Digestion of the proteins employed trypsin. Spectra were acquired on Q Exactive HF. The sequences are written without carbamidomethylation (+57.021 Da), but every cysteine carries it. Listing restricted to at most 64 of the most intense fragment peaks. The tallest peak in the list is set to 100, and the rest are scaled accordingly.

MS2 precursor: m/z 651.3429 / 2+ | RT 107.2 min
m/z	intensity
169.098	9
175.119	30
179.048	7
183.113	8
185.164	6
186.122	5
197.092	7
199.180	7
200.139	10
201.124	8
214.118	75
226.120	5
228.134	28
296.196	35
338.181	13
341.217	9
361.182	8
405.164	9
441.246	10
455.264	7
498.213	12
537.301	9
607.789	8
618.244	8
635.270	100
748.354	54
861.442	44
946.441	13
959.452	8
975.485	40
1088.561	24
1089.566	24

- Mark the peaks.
  175.12  y1
186.12  a2
197.09  b2-NH3
200.14  int. NL-CO
214.12  b2
228.13  int. NL
338.18  y2
341.22  int. LNL
441.25  b4
455.26  int. NLNL
498.21  y3
537.30  b5-NH3
618.24  y4-NH3
635.27  y4
748.35  y5
861.44  y6
975.49  y7
1088.56  y8
1089.57  y8 isotope

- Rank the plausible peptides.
    VNLNLIHCYR (prob. 0.99)

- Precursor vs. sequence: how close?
  The calculated m/z comes out at 651.3428, for an error of +0.2 ppm.

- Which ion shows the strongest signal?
  At m/z 635.270: y4, corresponding to the last 4 residues (HCYR), charge 1+.